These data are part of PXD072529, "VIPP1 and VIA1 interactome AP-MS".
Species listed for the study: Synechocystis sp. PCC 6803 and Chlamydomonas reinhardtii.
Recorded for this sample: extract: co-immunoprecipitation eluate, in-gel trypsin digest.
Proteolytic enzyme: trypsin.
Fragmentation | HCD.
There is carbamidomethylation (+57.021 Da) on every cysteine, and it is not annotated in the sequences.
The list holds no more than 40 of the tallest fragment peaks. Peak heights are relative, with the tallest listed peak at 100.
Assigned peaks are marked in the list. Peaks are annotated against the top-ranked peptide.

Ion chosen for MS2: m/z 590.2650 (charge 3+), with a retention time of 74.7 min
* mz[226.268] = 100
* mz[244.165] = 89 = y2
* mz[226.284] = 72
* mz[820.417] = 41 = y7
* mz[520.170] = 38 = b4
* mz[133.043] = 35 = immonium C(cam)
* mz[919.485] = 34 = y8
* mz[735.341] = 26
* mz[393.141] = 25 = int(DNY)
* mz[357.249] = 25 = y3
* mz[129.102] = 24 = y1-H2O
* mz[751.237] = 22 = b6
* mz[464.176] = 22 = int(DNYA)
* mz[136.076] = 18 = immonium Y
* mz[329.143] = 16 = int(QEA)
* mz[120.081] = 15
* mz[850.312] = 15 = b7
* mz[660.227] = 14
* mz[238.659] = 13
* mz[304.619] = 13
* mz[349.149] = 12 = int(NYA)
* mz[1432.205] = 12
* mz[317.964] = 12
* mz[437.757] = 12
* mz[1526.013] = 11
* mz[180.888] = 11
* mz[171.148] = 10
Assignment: DM[Oxidation]QEACVVDNYALPK
Posterior probability: 90%
Other contenders: none close
Modifications: oxidation on M2; Molecular formula: C74H117N19O27S2; Precursor error: -4.3 ppm; Backbone bonds with an ion: 6 of 14; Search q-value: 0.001; Protein: 40S ribosomal protein S26 (CHLRE_16g682300v5, A0A2K3CV04); Location: 52-66; Species: Chlamydomonas reinhardtii; Observed mass: 1767.773 Da